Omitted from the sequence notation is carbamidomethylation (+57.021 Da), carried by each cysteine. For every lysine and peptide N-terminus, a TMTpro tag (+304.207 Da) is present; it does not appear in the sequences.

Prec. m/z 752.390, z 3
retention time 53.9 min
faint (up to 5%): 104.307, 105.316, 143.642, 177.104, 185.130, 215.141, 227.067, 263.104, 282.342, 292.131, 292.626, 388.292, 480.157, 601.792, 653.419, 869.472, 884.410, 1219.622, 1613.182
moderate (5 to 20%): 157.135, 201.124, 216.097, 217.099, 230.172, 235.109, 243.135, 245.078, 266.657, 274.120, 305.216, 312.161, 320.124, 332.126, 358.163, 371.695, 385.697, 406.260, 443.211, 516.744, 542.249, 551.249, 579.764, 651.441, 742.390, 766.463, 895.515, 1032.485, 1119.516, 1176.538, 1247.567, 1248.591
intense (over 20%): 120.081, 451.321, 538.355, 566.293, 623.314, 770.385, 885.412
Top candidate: TCGFDFSGALEDISK (99%)
Mods: only the fixed ones; Chemical formula: C87[13C]14H157N19[15N]4O32S; Explained intensity: 81%; From protein: Aspartate aminotransferase, mitochondrial (Got2, P05202); Protein positions: 186-200; Organism: Mus musculus; Observed mass: 2254.148 Da
Assignments:
mz,ion
885.412,b5
120.081,immonium F
538.355,y2
623.314,b3
451.321,y1
770.385,b4
566.293,b2
766.463,y4
651.441,y3
406.260,b1
895.515,y5
1032.485,b6
1176.538,b8
358.163,internal LED
1247.567,b9
235.109,internal FS
305.216,intact tag
243.135,internal LE
217.099,internal FS-18
157.135,internal AL-28
201.124,internal IS
1119.516,b7
274.120,internal FSG-18
320.124,internal GFD
216.097,internal SGA
245.078,internal ED
742.390,a4
215.141,internal LE-28
480.157,internal CGFD
185.130,internal AL
292.131,internal FSG
263.104,internal FD
227.067,internal ED-18

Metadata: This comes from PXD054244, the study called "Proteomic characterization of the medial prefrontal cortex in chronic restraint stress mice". Sample organism: Mus musculus. Recorded for this sample: material: medial prefrontal cortex. The digest was prepared with trypsin. Data were collected on Orbitrap Fusion Lumos.